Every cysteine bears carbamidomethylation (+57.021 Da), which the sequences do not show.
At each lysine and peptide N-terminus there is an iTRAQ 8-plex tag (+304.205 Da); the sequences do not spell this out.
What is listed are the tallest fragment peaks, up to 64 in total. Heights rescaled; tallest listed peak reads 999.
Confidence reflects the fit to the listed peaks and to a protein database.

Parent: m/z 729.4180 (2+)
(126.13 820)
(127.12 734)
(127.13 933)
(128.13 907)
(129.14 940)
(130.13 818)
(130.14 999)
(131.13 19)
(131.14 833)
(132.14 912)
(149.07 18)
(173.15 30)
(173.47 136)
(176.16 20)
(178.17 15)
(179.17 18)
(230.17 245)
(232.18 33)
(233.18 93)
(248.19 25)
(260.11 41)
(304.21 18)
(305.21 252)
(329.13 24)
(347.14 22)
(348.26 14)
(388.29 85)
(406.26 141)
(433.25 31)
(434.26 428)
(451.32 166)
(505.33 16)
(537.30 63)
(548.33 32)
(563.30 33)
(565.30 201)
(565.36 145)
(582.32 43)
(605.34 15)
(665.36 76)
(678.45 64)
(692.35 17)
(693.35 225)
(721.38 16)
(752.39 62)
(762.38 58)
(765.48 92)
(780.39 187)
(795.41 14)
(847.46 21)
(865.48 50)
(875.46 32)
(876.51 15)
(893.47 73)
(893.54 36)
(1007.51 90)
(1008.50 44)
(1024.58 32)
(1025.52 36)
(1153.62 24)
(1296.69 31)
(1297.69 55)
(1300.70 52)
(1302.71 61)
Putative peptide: EMQSLNK - 0.99
PTMs: only the fixed ones
Monoisotopic mass: 1456.8169 Da
Error: +3.1 ppm
Matched intensity: 21%
Backbone bonds with an ion: 6 of 6
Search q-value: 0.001
Order taken from the database: none
Peak annotations:
- intact tag, 305.21
- a1, 406.26
- b1, 434.26
- y1, 451.32
- a2, 537.30
- y2-NH3, 548.33
- b2, 565.30
- y2, 565.36
- a3, 665.36
- y3, 678.45
- b3, 693.35
- a4, 752.39
- b4-H2O, 762.38
- y4, 765.48
- b4, 780.39
- a5, 865.48
- b5-H2O, 875.46
- y5-NH3, 876.51
- b5, 893.47
- y5, 893.54
- b6, 1007.51
- y6, 1024.58

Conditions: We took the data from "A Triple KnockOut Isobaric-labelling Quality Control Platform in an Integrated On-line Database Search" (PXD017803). Organism of origin: Saccharomyces cerevisiae. The study presents a quality control platform for isobaric-tag (TMTpro) quantification built on a Triple Knock-Out yeast digest standard, in which knockout channels reveal ratio compression from ion interference. Labelled standard digests are acquired with different acquisition methods to compare interference and instrument performance. Digestion enzyme: trypsin. Method used for fragmentation: HCD.